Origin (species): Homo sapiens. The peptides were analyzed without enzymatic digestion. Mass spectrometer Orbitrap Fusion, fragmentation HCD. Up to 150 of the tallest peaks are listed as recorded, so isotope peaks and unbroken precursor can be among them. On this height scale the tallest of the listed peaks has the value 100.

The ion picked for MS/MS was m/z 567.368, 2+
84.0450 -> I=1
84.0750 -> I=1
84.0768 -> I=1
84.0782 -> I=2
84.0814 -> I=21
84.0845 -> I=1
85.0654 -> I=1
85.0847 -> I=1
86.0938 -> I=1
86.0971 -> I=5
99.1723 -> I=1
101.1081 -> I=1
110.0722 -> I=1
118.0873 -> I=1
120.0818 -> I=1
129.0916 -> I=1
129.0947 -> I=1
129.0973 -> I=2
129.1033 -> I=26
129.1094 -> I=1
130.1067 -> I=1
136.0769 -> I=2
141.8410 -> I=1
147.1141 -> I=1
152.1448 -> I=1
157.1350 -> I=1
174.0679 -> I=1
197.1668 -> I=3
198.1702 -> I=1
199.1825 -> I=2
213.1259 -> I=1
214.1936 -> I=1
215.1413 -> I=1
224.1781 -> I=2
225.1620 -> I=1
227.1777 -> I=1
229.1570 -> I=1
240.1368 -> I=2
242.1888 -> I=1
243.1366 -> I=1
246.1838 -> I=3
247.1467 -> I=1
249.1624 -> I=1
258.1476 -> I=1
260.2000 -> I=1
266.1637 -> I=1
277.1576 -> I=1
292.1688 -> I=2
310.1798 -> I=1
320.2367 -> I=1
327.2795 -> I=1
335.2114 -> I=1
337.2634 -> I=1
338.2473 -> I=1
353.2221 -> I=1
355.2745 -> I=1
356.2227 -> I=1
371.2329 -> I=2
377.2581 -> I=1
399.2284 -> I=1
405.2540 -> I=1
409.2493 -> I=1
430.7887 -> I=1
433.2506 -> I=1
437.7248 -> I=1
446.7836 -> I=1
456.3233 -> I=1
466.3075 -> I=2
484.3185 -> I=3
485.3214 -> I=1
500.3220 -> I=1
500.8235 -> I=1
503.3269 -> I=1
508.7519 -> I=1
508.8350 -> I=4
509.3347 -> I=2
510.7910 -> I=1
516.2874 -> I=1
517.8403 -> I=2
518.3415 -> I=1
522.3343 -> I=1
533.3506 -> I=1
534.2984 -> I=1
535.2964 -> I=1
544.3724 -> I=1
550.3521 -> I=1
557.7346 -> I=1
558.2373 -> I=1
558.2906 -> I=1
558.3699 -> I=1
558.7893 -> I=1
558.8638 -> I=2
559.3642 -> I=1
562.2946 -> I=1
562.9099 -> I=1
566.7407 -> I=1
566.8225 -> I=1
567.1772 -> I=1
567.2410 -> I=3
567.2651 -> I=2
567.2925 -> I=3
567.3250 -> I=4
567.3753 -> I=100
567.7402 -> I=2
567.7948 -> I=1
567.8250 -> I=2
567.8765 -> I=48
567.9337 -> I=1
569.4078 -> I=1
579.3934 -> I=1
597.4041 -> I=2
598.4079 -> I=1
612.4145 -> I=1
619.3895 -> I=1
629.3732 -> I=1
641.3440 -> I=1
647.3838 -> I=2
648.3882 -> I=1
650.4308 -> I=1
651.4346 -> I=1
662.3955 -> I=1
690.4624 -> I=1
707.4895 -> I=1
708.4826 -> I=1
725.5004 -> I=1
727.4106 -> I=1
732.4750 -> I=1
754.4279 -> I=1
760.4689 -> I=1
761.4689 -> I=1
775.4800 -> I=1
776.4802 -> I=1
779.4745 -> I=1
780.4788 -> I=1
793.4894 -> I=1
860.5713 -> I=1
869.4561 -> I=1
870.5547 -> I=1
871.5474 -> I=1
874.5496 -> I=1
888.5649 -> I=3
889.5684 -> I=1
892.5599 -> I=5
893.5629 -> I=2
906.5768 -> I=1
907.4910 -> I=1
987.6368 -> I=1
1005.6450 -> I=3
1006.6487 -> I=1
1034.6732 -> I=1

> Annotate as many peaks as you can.
y1 (118.0873); y2 (246.1838); y3 (409.2493); y4 (522.3343); y5 (650.4308); y6 (779.4745); y7 (892.5599); y7(2+) (446.7836); y8 (1005.6450); y8(2+) (503.3269); b2 (242.1888); b3 (355.2745); b4 (484.3185); b5 (612.4145); b6 (725.5004); b7 (888.5649); b8(2+) (508.8350); y2-NH3 (229.1570); y7-H2O (874.5496); y8-H2O (987.6368); b2-H2O (224.1781); b2-NH3 (225.1620); b3-H2O (337.2634); b3-NH3 (338.2473); b4-H2O (466.3075); b6-H2O (707.4895); b7-H2O (870.5547); b8-NH3(2+) (500.3220); a1 (101.1081); a2 (214.1936); a3 (327.2795); a4 (456.3233); a7 (860.5713); precursor-H2O(2+) (558.3699); precursor-NH3(2+) (558.8638); precursor(2+) (567.3753); int(LEK-H2O) (353.2221); int(LLE) (356.2227); int(LEK) (371.2329); int(KLY) (405.2540); int(KLYK) (533.3506); int(EKLY) (534.2984); immonium E-H2O (84.0450); immonium K-NH3 (84.0814); immonium L/I (86.0971); immonium Y (136.0769); immonium K-NH3 iso1 (85.0847); b4 iso1 (485.3214); b8-NH3(2+) iso1 (500.8235); b8(2+) iso1 (509.3347); precursor-NH3(2+) iso1 (559.3642); y5 iso1 (651.4346); y6 iso1 (780.4788); b7 iso1 (889.5684); y7 iso1 (893.5629); y8 iso1 (1006.6487)

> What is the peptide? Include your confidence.
KLLEKLYKV, firm

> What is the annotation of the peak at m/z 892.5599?
m/z 892.5599 is identified as y7, representing the last 7 residues (LEKLYKV), charge 1+.

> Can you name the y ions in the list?
y1, y2, y3, y4, y5, y6, y7 and y8.